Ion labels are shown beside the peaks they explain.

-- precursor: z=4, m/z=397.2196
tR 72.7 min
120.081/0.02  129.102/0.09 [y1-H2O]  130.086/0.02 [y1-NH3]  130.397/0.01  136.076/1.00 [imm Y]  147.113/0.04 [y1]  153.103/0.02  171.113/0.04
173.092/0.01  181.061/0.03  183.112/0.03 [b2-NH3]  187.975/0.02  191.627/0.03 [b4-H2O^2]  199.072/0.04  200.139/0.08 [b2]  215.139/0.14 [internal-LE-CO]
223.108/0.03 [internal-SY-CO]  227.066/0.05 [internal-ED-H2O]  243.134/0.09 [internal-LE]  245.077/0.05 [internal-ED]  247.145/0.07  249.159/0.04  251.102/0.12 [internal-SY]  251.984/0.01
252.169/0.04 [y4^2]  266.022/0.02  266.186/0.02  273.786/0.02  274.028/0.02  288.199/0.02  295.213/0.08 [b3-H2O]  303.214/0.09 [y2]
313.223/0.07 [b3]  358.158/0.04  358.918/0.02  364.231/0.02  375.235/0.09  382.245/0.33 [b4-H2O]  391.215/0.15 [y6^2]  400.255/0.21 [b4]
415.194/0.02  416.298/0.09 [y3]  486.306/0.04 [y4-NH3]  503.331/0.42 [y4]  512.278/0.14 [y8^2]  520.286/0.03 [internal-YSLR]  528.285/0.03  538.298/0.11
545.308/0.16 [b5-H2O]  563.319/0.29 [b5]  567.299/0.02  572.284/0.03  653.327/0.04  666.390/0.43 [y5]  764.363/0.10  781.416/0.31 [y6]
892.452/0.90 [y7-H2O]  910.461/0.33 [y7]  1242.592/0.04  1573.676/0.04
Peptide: KALSYLEDYSLRK
Assignment confidence: near certain
Formula: C72H116N18O22
Monoisotopic mass: 1584.8512 Da
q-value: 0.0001
Protein: Merozoite surface protein 1 (MSP1, Q8I0U8)
Residues: 566-578
Species: Plasmodium falciparum
Observed mass: 1584.849 Da
Residues whose order the peaks leave open: K1-A2

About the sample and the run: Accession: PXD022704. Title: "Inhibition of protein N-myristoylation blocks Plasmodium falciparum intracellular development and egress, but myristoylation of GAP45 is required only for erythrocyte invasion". The sample was prepared from Plasmodium falciparum 3D7. Conditions of this sample: strain: 3D7; material: schizont-stage parasites (saponin-lysed infected erythrocytes); treatment: vehicle (DMSO); time: 11 hours labelling, 34 to 45 hours post-invasion; medium: RPMI 1640 with Albumax II; extract: YnMyr-labelled proteins, neutravidin enriched. Enzymatic digestion was performed using trypsin. Which instrument? Q Exactive.